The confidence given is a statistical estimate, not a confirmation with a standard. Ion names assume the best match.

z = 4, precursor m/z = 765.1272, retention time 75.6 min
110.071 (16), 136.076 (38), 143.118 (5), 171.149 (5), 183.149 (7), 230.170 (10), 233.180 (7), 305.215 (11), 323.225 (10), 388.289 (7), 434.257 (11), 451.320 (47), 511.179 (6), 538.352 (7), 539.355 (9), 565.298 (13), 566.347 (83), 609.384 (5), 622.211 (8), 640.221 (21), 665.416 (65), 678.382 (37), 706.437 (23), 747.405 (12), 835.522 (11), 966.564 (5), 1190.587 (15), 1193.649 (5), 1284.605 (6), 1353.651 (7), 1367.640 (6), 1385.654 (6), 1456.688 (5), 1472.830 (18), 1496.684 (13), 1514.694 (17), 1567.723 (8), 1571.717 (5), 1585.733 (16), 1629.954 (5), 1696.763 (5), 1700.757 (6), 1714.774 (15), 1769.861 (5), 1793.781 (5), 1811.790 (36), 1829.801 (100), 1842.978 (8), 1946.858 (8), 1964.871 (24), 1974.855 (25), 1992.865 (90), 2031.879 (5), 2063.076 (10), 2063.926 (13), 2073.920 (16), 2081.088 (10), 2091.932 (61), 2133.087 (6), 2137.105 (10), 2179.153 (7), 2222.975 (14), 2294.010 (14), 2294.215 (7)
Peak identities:
y1 +K[+304.2071]	451.32
y2 +D	566.35
y3 +V	665.42
y5 +AV	835.52
y6 +M	966.56
b4	511.18
b5 +E	640.22
b8 +PDK[+304.2071]	1284.61
b9 +T	1385.65
b10 +E	1514.69
b11 +A	1585.73
b12 +E	1714.77
b13 +D	1829.80
b14 +Y	1992.87
b15 +V	2091.93
b16 +M	2222.98
b17 +A	2294.01
b5-18	622.21
b9-18	1367.64
b10-18	1496.68
b11-18	1567.72
b12-18	1696.76
b13-18	1811.79
b14-18	1974.86
b15-18	2073.92
a14	1964.87
a15	2063.93
imm. H	110.07
imm. Y	136.08
cleaved tag	305.22
Potential peptides:
* EEDHEPDK[+304.2071]TEAEDYVMAVVDK[+304.2071] - 0.99
Modifications: a TMTpro tag on K8 and a TMTpro tag on K21
Formula: C119[13C]14H207N27[15N]4O48S
Explained intensity: 72%
Bond coverage: 15 of 20
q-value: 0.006
Species: Rattus norvegicus
Measured neutral mass: 3056.480 Da
Residues the ladder does not order: E1-H4, P6-K8

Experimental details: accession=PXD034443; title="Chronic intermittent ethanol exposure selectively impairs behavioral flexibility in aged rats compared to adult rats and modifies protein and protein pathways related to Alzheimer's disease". The sample was obtained from Rattus norvegicus. Proteins were digested with trypsin. These spectra were measured on Q Exactive HF.